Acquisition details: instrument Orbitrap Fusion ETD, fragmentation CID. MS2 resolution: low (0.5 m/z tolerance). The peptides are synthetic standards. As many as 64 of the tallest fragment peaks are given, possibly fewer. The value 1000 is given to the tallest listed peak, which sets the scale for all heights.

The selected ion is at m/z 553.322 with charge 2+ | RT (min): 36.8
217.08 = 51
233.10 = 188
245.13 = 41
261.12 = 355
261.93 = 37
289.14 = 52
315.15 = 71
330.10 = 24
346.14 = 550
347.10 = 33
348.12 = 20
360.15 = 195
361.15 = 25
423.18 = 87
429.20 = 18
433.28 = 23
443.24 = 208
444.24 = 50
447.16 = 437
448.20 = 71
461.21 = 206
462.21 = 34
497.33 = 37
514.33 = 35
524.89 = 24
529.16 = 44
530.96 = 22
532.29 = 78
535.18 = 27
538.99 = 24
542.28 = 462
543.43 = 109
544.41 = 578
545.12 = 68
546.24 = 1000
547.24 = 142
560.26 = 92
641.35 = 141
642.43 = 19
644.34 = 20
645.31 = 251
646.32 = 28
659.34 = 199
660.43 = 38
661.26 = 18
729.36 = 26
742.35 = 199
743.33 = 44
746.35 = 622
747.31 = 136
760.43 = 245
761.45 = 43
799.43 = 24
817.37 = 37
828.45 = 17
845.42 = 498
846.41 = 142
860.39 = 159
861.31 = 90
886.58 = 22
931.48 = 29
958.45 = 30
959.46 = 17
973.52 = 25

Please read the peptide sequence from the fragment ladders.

The precursor's neutral mass is 1104.629 Da, given m/z 553.322 and charge 2+.

y series, read from the C-terminus, beginning at water plus a proton (19.018):
y2 289.14: +270.12 = a gap that fits N + R (order open)
y3 346.14: +57.00 = G
y4 447.16: +101.02 = T
y5 546.24: +99.08 = V
y6 645.31: +99.07 = V
y7 746.35: +101.04 = T
y8 845.42: +99.07 = V
y9 958.45: +113.03 = L/I
Last y ion to whole peptide (MH+): 147.19 = F

b series, read from the N-terminus, starting from a proton (1.007):
b2 261.12: +260.11 = a gap that fits E + M, or F + L/I, or L/I + M(+15.99), or P + Y (order open)
b3 360.15: +99.03 = V
b4 461.21: +101.06 = T
b5 560.26: +99.05 = V
b6 659.34: +99.08 = V
b7 760.43: +101.09 = T
b8 817.37: +56.94 = G
b9 931.48: +114.11 = N
Difference between MH+ less water and the last b ion: 156.15 = R

Sequence matched: FLVTVVTGNR (theoretical mass 1104.629 Da). Caveat: nothing in these steps tells L from I.

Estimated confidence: very strong
Assigned peaks:
a2: 233.10
b2: 261.12
y2: 289.14
y3: 346.14
b3: 360.15
b3 isotope: 361.15
y8++: 423.18
y4-H2O: 429.20
a4: 433.28
b4-H2O: 443.24
b4-H2O isotope: 444.24
y4: 447.16
y4 isotope: 448.20
b4: 461.21
b4 isotope: 462.21
y5-NH3: 529.16
a5: 532.29
b5-H2O: 542.28
b5-H2O isotope: 543.43
precursor-H2O++: 544.41
y5: 546.24
y5 isotope: 547.24
b5: 560.26
b6-H2O: 641.35
b6-H2O isotope: 642.43
y6: 645.31
y6 isotope: 646.32
b6: 659.34
b6 isotope: 660.43
y7-NH3: 729.36
b7-H2O: 742.35
b7-H2O isotope: 743.33
y7: 746.35
y7 isotope: 747.31
b7: 760.43
b7 isotope: 761.45
b8-H2O: 799.43
b8: 817.37
y8: 845.42
y8 isotope: 846.41
b9: 931.48
y9: 958.45
y9 isotope: 959.46